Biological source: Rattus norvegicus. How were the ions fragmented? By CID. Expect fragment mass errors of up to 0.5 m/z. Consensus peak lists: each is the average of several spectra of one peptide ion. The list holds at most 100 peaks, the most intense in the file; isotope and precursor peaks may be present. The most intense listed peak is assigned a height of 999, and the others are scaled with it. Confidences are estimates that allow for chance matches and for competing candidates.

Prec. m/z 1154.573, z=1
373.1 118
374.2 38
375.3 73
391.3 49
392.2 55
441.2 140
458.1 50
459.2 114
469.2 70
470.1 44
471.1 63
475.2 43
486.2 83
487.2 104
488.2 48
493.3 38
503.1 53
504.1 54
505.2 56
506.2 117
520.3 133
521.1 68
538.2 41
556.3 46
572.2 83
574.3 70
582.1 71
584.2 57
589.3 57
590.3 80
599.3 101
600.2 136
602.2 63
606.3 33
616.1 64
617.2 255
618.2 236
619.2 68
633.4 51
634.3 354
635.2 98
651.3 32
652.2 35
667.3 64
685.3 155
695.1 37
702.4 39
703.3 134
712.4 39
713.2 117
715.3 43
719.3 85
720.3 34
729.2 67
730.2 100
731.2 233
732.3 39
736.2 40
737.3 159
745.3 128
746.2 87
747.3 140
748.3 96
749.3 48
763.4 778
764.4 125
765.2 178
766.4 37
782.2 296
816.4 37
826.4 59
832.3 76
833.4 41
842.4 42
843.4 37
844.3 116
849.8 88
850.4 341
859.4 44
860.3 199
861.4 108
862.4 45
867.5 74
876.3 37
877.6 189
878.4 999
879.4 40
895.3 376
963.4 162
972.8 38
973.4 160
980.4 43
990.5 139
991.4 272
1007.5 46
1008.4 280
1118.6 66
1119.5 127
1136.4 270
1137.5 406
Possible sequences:
1. FEDENFILK, 99%
Elemental formula: C54H79N11O17 | Calculated monoisotopic mass: 1153.5655 Da | Cleavages seen: 7 of 8 | Species: Rattus norvegicus
Assignments:
520.3  y_4+
617.2  b_5-H2O+
634.3  y_5+
745.3  y_6-H2O+
763.4  y_6+
764.4  y_6+ iso1
782.2  b_6+
860.3  y_7-H2O+
861.4  y_7-H2O+ iso1
878.4  y_7+
879.4  y_7+ iso1
895.3  b_7+
1008.4  b_8+
1136.4  prec-H2O+
1137.5  prec-NH3+